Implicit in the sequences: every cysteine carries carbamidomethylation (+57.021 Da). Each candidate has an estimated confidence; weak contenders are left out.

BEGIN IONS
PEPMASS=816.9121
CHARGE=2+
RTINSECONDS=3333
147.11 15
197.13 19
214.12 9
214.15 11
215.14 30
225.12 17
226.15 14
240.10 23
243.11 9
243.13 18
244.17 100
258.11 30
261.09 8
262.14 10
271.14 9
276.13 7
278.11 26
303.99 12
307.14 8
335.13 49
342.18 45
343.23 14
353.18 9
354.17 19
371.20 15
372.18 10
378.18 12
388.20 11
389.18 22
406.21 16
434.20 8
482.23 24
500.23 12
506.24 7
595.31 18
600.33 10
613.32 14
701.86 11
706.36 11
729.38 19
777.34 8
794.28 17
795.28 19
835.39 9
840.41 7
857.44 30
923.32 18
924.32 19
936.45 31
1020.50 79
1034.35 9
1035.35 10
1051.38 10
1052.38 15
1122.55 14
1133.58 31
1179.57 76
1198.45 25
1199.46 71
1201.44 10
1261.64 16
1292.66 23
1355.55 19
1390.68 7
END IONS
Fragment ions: y2 244.17, y8 1020.50, y9 1133.58, a2 215.14, y7 857.44, b4-H2O 482.23, b3-H2O 354.17, y6 729.38, b5-H2O 595.31, b2 243.13, b2-H2O 225.12, y10 1261.64, y1 147.11, int LEQ 371.20, y2-H2O 226.15, y3 343.23, b5 613.32, b4 500.23, y5 600.33, b3 372.18, int LEQ-H2O 353.18, y11 1390.68, y7-NH3 840.41
Possible identities:
* ELEQLYQEQEVPK, almost certain
Calculated monoisotopic mass: 1631.8043 Da
Error: +3.3 ppm
Matched intensity: 41%
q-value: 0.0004
Protein match: Pyridoxine-5'-phosphate oxidase (PNPO, Q5E9K3)
Location: 190-202
Organism: Bos taurus
Order not shown by the fragments: E1-L2, Q9-E10

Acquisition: Taxon: Bos taurus. Recorded for this sample: material: hypothalamic arcuate nucleus. The proteins were cleaved with trypsin. Tandem mass spectra were obtained on Q Exactive HF by means of HCD fragmentation.